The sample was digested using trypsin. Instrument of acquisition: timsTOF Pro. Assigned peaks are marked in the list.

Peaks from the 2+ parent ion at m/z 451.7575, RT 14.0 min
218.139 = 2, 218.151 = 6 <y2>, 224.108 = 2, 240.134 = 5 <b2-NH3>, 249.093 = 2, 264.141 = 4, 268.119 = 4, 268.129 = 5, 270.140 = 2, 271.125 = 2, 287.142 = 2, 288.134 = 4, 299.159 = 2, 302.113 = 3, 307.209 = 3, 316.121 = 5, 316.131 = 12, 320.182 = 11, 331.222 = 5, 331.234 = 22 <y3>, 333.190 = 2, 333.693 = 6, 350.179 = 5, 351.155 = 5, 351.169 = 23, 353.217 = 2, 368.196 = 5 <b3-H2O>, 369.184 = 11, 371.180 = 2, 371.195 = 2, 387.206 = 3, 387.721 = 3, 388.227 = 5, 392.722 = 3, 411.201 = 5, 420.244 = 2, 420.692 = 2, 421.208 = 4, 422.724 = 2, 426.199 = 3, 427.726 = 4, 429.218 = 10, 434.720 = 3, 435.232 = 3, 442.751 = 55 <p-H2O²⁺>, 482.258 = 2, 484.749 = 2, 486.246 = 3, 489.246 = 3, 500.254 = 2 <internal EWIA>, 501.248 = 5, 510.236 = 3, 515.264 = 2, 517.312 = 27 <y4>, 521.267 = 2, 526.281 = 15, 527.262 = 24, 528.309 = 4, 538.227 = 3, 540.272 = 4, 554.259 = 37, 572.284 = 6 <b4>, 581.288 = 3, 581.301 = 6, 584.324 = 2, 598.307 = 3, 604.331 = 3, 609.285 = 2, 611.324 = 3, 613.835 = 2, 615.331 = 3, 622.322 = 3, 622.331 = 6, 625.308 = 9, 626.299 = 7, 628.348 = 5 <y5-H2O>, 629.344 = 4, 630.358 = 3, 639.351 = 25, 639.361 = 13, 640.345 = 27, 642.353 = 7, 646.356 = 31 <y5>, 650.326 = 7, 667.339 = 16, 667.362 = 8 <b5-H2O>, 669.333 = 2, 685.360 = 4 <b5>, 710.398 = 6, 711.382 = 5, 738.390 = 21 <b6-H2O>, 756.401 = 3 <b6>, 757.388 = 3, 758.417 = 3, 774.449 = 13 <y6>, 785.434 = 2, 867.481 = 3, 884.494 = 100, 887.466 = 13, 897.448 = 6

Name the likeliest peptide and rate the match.
QKEWIAK, probability 99%

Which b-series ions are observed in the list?
b4, b5 and b6.

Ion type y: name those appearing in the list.
y2, y3, y4, y5 and y6.

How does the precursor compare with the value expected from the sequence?
The error is -1.9 ppm relative to the theoretical m/z of 451.7584.